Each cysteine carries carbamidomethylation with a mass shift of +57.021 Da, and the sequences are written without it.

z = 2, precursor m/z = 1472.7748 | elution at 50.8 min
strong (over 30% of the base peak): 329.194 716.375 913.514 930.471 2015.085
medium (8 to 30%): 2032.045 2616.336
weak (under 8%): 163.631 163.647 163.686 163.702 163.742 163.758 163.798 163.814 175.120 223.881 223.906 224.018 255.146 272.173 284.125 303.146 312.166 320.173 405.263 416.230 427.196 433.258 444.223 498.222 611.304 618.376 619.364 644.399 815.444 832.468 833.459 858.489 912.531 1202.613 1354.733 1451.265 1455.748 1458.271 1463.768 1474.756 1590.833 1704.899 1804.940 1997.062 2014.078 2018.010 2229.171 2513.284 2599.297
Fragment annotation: [(175.120, "y1 +R"), (272.173, "y2 +P"), (329.194, "y3 +G"), (444.223, "y4 +N(+0.98)"), (913.514, "y9"), (1202.613, "y12 +SSD"), (1804.940, "y18"), (2015.085, "y20 +PL"), (2229.171, "y22 +VD"), (320.173, "b2 +YR"), (433.258, "b3 +I"), (716.375, "b6 +PAD"), (815.444, "b7 +V"), (930.471, "b8 +D"), (1354.733, "b12"), (2032.045, "b19"), (2616.336, "b25"), (255.146, "y2-NH3"), (312.166, "y3-NH3"), (427.196, "y4-NH3"), (1997.062, "y20-H2O"), (303.146, "b2-NH3"), (416.230, "b3-NH3"), (405.263, "a3"), (1463.768, "parent-H2O(2+)"), (284.125, "PAD internal"), (498.222, "PADVD internal")]
Proposed sequence: YRIPADVDPLTITSSLSSDGVLTVN(+0.98)GPR
Confidence: 90%
Alternatives: none found
PTMs: deamidation on N25 | Chemical formula: C128H210N34O45 | Error: +5.5 ppm | Matched intensity: 86% | Backbone bonds with an ion: 13 of 27 | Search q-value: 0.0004 | Protein's organism: Homo sapiens | Measured neutral mass: 2943.535 Da

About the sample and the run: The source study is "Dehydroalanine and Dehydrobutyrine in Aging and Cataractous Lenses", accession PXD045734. Species sampled: Homo sapiens. Recorded for this sample: material: lens fiber cells; extract: urea-insoluble fraction; lens region: inner nucleus. Proteolysis was carried out with trypsin. Instrument used: Q Exactive. Fragmentation used: HCD.